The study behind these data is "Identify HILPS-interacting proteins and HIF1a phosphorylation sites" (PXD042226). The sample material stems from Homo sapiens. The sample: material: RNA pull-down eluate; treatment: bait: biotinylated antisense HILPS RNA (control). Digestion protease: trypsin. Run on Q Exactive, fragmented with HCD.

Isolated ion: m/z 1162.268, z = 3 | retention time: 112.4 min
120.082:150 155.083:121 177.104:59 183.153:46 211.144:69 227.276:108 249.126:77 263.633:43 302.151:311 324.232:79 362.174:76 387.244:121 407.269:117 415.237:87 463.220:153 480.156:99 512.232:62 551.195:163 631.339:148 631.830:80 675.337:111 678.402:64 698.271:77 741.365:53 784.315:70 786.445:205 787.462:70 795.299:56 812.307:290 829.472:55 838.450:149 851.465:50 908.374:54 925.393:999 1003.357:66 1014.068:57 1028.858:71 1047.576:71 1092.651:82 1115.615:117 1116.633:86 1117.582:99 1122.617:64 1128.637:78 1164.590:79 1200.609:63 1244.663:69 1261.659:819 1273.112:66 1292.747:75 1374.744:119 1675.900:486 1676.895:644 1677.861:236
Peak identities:
120.082: imm. F
155.083: int PG
177.104: a1
211.144: int IP
249.126: int TF
302.151: int PGF
324.232: int IPL
362.174: int FVD
415.237: int PGFL
463.220: int TFVD
480.156: b3
551.195: b4
631.339: y12++
678.402: y6
698.271: b5
784.315: a6
812.307: b6
838.450: y16++
908.374: b7-NH3
925.393: b7
1164.590: y11
1261.659: y12
1374.744: y13
1675.900: y16
1676.895: y16 13C
Peptide matches:
- (cam)-FC(cam)DAFNIPLITFVDVPGFLPGTAQEYGGIIR	0.30
- FC(cam)D(cam)AFNIPLITFVDVPGFLPGTAQEYGGIIR	0.05
Positional isomers that this scan does not fully resolve.
Measured neutral mass: 3483.782 Da